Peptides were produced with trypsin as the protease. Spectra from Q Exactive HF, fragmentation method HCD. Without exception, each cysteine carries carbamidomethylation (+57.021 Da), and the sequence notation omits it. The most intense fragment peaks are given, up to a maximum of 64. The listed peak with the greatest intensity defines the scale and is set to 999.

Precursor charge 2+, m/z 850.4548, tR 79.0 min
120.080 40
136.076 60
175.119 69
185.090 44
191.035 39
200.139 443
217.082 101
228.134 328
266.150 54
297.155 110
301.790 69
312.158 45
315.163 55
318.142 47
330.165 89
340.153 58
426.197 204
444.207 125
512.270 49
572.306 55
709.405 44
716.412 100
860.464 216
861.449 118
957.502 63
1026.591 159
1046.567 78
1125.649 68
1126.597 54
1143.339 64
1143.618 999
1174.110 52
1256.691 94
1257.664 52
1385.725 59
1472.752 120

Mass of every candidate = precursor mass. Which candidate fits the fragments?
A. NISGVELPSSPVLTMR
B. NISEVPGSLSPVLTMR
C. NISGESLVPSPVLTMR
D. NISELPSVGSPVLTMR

Answer: D, NISELPSVGSPVLTMR. The b and y ion matches total 6 for A, 8 for B, 6 for C and 12 for D.

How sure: confident, 99%
Fragment annotation:
m/z 175.119: y1
m/z 185.090: internal-PS
m/z 200.139: a2
m/z 217.082: internal-SE
m/z 228.134: b2
m/z 297.155: b3-H2O
m/z 315.163: b3
m/z 330.165: internal-ISE
m/z 426.197: b4-H2O
m/z 444.207: b4
m/z 572.306: y11 2+
m/z 716.412: y6
m/z 860.464: y8
m/z 1046.567: y10
m/z 1126.597: y11-NH3
m/z 1143.618: y11
m/z 1256.691: y12
m/z 1385.725: y13
m/z 1472.752: y14